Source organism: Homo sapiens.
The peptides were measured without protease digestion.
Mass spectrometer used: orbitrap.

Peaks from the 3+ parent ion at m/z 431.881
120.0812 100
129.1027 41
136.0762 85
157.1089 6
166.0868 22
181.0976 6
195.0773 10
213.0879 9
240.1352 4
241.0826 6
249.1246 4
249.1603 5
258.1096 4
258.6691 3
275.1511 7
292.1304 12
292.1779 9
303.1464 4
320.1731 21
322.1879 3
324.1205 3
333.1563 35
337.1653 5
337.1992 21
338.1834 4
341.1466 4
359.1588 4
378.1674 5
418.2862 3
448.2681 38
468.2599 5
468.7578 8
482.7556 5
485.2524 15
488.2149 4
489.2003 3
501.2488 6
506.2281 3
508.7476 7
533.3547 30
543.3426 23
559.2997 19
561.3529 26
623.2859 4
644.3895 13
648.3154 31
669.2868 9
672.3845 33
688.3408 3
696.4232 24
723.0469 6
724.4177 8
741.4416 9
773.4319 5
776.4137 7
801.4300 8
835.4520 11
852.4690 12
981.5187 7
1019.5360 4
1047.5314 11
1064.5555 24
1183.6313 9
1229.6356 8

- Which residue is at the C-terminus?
  Phenylalanine, symbol F.

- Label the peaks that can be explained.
  - immonium F, 120.0812
- immonium Y, 136.0762
- y1, 166.0868
- y2-CH4SO, 249.1246
- internal-QE, 258.1096
- internal-YQ, 292.1304
- a2, 292.1779
- b2-NH3, 303.1464
- b2, 320.1731
- y3-CH4SO, 378.1674
- b3, 448.2681
- y4-CH4SO, 506.2281
- a4, 533.3547
- b4-H2O, 543.3426
- b4, 561.3529
- y5-CH4SO, 669.2868
- a5, 696.4232
- b5, 724.4177
- b6-NH3, 835.4520
- b6, 852.4690
- b7, 981.5187
- b8-CH4SO, 1064.5555

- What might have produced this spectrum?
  {"RYKLYQEM[Oxidation]F": "firm, 99%"}

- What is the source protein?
  Cytoplasmic dynein 1 heavy chain 1 (DYNC1H1, Q14204), residues 979 to 987.

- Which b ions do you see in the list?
  b2, b3, b4, b5, b6 and b7.

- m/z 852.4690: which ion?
  m/z 852.4690 is b6: the first 6 residues (RYKLYQ), charge 1+.

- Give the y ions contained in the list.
  y1.